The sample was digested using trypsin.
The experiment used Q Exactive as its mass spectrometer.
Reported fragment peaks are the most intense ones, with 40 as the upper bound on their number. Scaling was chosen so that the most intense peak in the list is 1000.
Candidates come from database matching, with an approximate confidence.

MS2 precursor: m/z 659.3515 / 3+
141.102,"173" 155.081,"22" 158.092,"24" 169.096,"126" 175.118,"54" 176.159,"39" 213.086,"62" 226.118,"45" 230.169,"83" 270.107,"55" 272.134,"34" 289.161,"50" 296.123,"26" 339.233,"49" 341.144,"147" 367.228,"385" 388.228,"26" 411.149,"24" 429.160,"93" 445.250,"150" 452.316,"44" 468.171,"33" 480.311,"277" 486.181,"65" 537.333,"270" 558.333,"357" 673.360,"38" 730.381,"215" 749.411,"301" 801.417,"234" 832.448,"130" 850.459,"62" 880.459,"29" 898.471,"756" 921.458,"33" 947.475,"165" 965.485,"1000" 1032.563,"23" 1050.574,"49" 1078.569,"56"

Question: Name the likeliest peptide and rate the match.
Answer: (+229.16)-HIGPDTDIPAGDIGVGGR [0.99]

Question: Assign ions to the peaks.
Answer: 141.102 -> int PA-CO, 155.081 -> int GP, 158.092 -> y1-NH3, 169.096 -> int PA, 175.118 -> y1, 213.086 -> int PD, 226.118 -> int PAG, 230.169 -> tag ion, 270.107 -> int GPD, 272.134 -> y3-NH3, 289.161 -> y3, 339.233 -> a1, 341.144 -> int PAGD, 367.228 -> b1, 388.228 -> y4, 429.160 -> int PDTD, 445.250 -> y5, 452.316 -> a2, 480.311 -> b2, 537.333 -> b3, 558.333 -> y6, 673.360 -> y7, 730.381 -> y8, 749.411 -> b5, 801.417 -> y9, 832.448 -> b6-H2O, 850.459 -> b6, 880.459 -> y10-H2O, 898.471 -> y10, 947.475 -> b7-H2O, 965.485 -> b7, 1050.574 -> a8, 1078.569 -> b8

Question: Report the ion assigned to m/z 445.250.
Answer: The annotation at m/z 445.250 is y5, which stands for the last 5 residues (GVGGR), charge 1+.

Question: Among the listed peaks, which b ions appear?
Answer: b1, b2, b3, b5, b6, b7 and b8.

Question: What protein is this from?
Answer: Glutamate dehydrogenase (NEMVEDRAFT_v1g169502, A7SE06), residues 158 to 175.

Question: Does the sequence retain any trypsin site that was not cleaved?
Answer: No site was missed.